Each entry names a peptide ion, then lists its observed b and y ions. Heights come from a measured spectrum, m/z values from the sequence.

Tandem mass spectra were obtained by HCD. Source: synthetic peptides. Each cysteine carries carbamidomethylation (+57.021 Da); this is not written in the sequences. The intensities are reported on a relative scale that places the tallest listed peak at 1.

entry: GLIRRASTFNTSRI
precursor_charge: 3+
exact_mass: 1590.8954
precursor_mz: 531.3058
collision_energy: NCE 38
ms2:
- [132.102, 0.415, "y1"]
- [171.113, 0.314, "b2"]
- [288.203, 0.095, "y2"]
- [298.703, 0.134, "b5^2"]
- [375.235, 0.244, "y3"]
- [428.262, 0.148, "b8^2"]
- [476.283, 0.490, "y4"]
- [501.796, 0.194, "b9^2"]
- [558.817, 0.356, "b10^2"]
- [576.810, 0.148, "y10^2"]
- [590.326, 1.000, "y5"]
- [609.341, 0.172, "b11^2"]
- [652.857, 0.396, "b12^2"]
- [737.394, 0.540, "y6"]
- [996.511, 0.126, "y9"]

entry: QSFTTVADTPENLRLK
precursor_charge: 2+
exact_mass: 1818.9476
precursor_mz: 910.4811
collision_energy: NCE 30
ms2:
- [147.113, 0.025, "y1"]
- [216.098, 0.123, "b2"]
- [363.166, 0.123, "b3"]
- [416.298, 0.090, "y3"]
- [464.214, 0.040, "b4"]
- [529.382, 0.024, "y4"]
- [565.262, 0.027, "b5"]
- [643.425, 0.116, "y5"]
- [678.878, 0.036, "y12^2"]
- [729.402, 0.069, "y13^2"]
- [802.936, 0.083, "y14^2"]
- [837.428, 0.027, "b15^2"]
- [846.452, 0.088, "y15^2"]
- [850.394, 0.077, "b8"]
- [869.520, 0.581, "y7"]
- [970.568, 0.607, "y8"]
- [1085.595, 0.427, "y9"]
- [1156.632, 1.000, "y10"]
- [1255.700, 0.332, "y11"]
- [1356.748, 0.187, "y12"]
- [1457.796, 0.164, "y13"]
- [1604.864, 0.026, "y14"]

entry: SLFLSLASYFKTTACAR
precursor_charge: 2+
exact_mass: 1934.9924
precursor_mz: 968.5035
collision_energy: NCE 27
ms2:
- [175.119, 0.223, "y1"]
- [201.123, 0.152, "b2"]
- [348.192, 0.451, "b3"]
- [461.276, 0.153, "b4"]
- [638.311, 0.188, "y11^2"]
- [679.319, 0.328, "y6"]
- [694.853, 0.206, "y12^2"]
- [738.369, 0.251, "y13^2"]
- [794.911, 0.326, "y14^2"]
- [807.414, 0.223, "y7"]
- [868.445, 0.456, "y15^2"]
- [954.483, 0.429, "y8"]
- [1117.546, 0.372, "y9"]
- [1204.578, 0.930, "y10"]
- [1275.615, 1.000, "y11"]
- [1388.699, 0.248, "y12"]
- [1475.731, 0.564, "y13"]
- [1588.815, 0.169, "y14"]